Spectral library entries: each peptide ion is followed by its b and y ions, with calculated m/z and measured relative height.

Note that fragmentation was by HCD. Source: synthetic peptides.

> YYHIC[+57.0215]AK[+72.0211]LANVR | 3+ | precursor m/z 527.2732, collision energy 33
{459.267, 100} <y4>
{572.352, 85} <y5>
{464.193, 39} <b3>
{175.119, 24} <y1>
{388.230, 21} <y3>
{577.277, 19} <b4>
{772.468, 11} <y6>
{274.187, 7} <y2>
{843.505, 4} <y7>
{386.737, 2} <y6++>
{230.137, 2} <y4++>
{286.679, 1} <y5++>

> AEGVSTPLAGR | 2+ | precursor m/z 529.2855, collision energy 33
{701.394, 100} <y7>
{857.484, 58} <y9>
{513.314, 49} <y5>
{258.108, 37} <b3>
{201.087, 32} <b2>
{614.362, 17} <y6>
{800.462, 8} <y8>
{257.161, 4} <y5++>
{175.119, 4} <y1>
{357.177, 4} <b4>
{303.178, 3} <y3>
{232.140, 3} <y2>
{416.262, 2} <y4>
{986.527, 1} <y10>
{444.209, 1} <b5>
{545.257, 1} <b6>
{307.685, 1} <y6++>
{826.430, 1} <b9>
{400.735, 1} <y8++>

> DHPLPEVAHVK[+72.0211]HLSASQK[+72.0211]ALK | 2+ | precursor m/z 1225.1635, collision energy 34
{253.093, 100} <b2>
{350.146, 36} <b3>
{463.230, 28} <b4>
{1354.769, 16} <y11>
{904.510, 14} <y8>
{1154.653, 13} <y10>
{531.350, 11} <y4>
{996.490, 10} <b9>
{1017.594, 9} <y9>
{331.234, 8} <y3>
{1453.837, 8} <y12>
{746.441, 7} <y6>
{260.197, 7} <y2>
{1295.674, 6} <b11>
{147.113, 6} <y1>
{1095.558, 5} <b10>
{1095.569, 5} <b19++>